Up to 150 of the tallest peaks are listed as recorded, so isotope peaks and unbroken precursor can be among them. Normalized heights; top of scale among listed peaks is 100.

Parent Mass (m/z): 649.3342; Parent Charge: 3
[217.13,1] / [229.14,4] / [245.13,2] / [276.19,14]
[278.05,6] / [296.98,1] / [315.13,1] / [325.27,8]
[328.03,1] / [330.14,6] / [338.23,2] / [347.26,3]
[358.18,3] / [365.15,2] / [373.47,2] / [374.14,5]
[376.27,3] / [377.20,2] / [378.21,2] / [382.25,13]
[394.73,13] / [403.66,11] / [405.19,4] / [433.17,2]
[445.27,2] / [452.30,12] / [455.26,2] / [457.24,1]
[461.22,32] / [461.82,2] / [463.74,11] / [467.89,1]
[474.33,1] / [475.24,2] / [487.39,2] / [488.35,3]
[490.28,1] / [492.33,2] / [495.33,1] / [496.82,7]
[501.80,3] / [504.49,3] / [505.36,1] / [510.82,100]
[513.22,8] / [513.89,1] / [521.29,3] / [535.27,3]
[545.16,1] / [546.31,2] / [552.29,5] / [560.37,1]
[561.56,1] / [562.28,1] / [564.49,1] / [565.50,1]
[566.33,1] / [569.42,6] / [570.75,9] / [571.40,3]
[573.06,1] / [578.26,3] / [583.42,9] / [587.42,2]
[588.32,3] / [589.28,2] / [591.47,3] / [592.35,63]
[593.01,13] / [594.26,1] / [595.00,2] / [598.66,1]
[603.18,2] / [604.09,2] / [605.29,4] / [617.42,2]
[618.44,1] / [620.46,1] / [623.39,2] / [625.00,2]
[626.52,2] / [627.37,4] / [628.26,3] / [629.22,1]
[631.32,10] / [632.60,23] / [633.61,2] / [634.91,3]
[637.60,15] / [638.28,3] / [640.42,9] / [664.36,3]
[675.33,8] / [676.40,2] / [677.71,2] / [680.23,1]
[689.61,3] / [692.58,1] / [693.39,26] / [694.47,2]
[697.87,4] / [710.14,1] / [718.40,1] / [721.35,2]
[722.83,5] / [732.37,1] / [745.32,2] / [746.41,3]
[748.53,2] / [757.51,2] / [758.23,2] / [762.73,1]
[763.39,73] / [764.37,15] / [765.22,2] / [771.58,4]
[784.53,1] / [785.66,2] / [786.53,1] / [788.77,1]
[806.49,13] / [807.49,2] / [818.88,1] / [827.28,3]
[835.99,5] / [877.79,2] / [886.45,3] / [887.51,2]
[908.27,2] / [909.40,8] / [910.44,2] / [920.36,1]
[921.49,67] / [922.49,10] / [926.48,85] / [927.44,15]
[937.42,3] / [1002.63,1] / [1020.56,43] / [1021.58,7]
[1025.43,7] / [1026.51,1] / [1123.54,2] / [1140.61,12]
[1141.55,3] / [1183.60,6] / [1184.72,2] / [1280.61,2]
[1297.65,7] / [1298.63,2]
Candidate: [+229.1629]-QYATLDVYNPFETR (0.99)
Molecular formula: C86[13C]4H133N20[15N]O27; Calculated monoisotopic mass: 1944.9784 Da; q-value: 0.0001; From protein: Secretory carrier-associated membrane protein 3 (SCAMP3, O14828); Position in protein: 34-47; Neutral mass: 1944.981 Da; Order not fixed by the main ion series: A3-T4
Labelled peaks:
b7 2+	510.82
y7	926.48
y6	763.39
b6	921.49
b3 or b8 2+	592.35
b7	1020.56
b6 2+	461.22
b4	693.39
y7 isotope	927.44
y6 isotope	764.37
y2	276.19
y6 2+	382.25
b5	806.49
y9	1140.61
y7 2+	463.74
b6 isotope	922.49
y5-H2O	631.32
b8-H2O 2+	583.42
y9 2+	570.75
b9-H2O 2+	640.42
b4-H2O	675.33
y8 2+	513.22
y5 2+	325.27
b9	1297.65
y8	1025.43
b7 isotope	1021.58
b8	1183.60
y4	552.29
b12 2+	835.99
y10 2+	627.37
y3	405.19
b10 2+	697.87
b2	521.29
y4-NH3	535.27
b13 2+	886.45
y6-NH3	746.41
b1	358.18
y9 isotope	1141.55
b9 isotope	1298.63
b4 isotope	694.47
b5 isotope	807.49
b4-H2O isotope	676.40
b8 isotope	1184.72
y8 isotope	1026.51

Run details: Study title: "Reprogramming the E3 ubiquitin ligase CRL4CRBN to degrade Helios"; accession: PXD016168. Sample source (organism): Homo sapiens. Sample conditions: run type: fraction series; strain: Jurkat; material: cells; health: T-cell acute lymphoblastic leukemia cell line; time: 4 hours; tmt channels: vehicle (DMSO) x3, ALV1 1 µM, ALV2 1 µM; fraction: 3. Protein digestion was performed with trypsin. Spectra were acquired by CID fragmentation; the instrument was Orbitrap Fusion Lumos. Fragment tolerance: 0.5 m/z.